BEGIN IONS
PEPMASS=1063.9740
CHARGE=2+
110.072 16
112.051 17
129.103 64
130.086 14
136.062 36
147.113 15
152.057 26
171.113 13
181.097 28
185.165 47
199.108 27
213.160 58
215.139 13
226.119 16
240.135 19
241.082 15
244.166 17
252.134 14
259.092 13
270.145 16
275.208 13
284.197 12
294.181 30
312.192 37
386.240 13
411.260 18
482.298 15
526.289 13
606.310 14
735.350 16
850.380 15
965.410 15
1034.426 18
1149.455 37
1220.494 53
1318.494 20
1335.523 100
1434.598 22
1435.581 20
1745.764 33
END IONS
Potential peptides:
1. IVAPTLVDADS[+79.9663]DDESDEKK: 99%
Modified residues: phosphorylation on S11 | Elemental formula: C85H140N21O40P | Precursor mass error: +1.4 ppm | Backbone bonds with an ion: 9 of 18 | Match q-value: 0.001 | Protein's organism: Exaiptasia diaphana | Observed mass: 2125.933 Da
Peaks accounted for: 129.103 -> y1-H2O; 130.086 -> y1-NH3; 147.113 -> y1; 171.113 -> internal VA; 181.097 -> internal PT-H2O; 185.165 -> a2; 199.108 -> internal PT; 213.160 -> b2; 215.139 -> internal TL; 252.134 -> internal APT-H2O; 270.145 -> internal APT; 275.208 -> y2; 284.197 -> b3; 294.181 -> internal PTL-H2O; 312.192 -> internal PTL; 386.240 -> y3-H2O; 411.260 -> internal PTLV; 482.298 -> b5; 526.289 -> internal PTLVD; 606.310 -> y5; 735.350 -> y6; 850.380 -> y7; 965.410 -> y8; 1034.426 -> y9-H3PO4; 1149.455 -> y10-H3PO4; 1220.494 -> y11-H3PO4; 1335.523 -> y12-H3PO4; 1434.598 -> y13-H3PO4; 1745.764 -> y16-H3PO4

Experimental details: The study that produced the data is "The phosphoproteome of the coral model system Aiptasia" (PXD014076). Taxonomy: Exaiptasia diaphana. Experimental condition: material: whole anemones; extract: TiO2 phosphopeptide enrichment after high pH fractionation. The peptides come from proteins digested with trypsin. Where isotope peaks gave a fragment's charge, it was converted to its singly charged m/z.